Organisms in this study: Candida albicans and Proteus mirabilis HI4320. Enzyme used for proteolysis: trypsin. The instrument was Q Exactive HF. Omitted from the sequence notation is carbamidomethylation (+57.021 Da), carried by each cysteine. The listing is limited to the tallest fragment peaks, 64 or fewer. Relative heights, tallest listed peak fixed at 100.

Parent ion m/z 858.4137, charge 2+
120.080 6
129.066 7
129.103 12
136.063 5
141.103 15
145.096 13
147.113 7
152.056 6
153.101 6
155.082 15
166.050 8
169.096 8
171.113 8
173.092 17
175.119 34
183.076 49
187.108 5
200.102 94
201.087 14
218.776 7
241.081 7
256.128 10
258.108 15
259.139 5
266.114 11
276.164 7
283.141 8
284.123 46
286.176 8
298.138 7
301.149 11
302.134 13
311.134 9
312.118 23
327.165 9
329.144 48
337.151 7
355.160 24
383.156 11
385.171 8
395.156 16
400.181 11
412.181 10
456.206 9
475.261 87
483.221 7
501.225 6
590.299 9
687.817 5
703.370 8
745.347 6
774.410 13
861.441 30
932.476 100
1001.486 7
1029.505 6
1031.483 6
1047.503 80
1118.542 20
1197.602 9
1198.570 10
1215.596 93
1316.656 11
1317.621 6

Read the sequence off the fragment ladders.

Given a precursor m/z of 858.4137 and a charge of 2+, the neutral mass equals 1714.813 Da.

y ions: C-terminus first, starting mass water plus a proton (19.018):
y1 175.119: +156.101 = R
y2 276.164: +101.045 = T
y4 475.261: +199.097 = a gap that fits A + Q (order open)
y6 703.370: +228.109 = a gap that fits D + L/I, or E + V, or M + P (order open)
y7 774.410: +71.040 = A
y8 861.441: +87.031 = S
y9 932.476: +71.035 = A
y10 1047.503: +115.027 = tentatively D
y11 1118.542: +71.039 = A
y12 1215.596: +97.054 = P
Whole peptide (MH+) minus the last y ion: 500.22 = unidentified residues

We read the b series from the N-terminus, starting from a proton (1.007):
b2 200.102: +199.095 = a gap that fits A + Q (order open)
b3 329.144: +129.042 = E
b4 400.181: +71.037 = A
b5 501.225: +101.044 = T

Partial sequence: <199.095>EATPA<115.027>ASA<228.109><199.097>TR.

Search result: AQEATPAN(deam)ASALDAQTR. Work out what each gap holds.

AQ weighs 199.096, for the gap of 199.095.
N(deam) weighs 115.027, for the gap of 115.027.
LD weighs 228.111, for the gap of 228.109.
AQ weighs 199.096, for the gap of 199.097.
Total: 1714.812 Da calculated, 1714.813 Da from the precursor.

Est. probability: 99%
Peak assignments: 932.476 [y9]; 200.102 [b2]; 1215.596 [y12]; 475.261 [y4]; 1047.503 [y10]; 183.076 [b2-NH3]; 329.144 [b3]; 284.123 [internal-PAN(deam)]; 175.119 [y1]; 861.441 [y8]; 355.160 [internal-PAN(deam)A]; 312.118 [b3-NH3]; 1118.542 [y11]; 173.092 [internal-AT]; 155.082 [internal-AT-H2O]; 258.108 [internal-QE]; 141.103 [internal-PA-CO]; 201.087 [internal-EA]; 774.410 [y7]; 302.134 [internal-EAT]; 145.096 [internal-AT-CO]; 301.149 [a3]; 400.181 [b4]; 383.156 [b4-NH3]; 1198.570 [y12-NH3]; 311.134 [b3-H2O]; 385.171 [internal-TPAN(deam)]; 703.370 [y6]; 169.096 [internal-PA]; 276.164 [y2]; 483.221 [b5-H2O]; 501.225 [b5]; 259.139 [y2-NH3]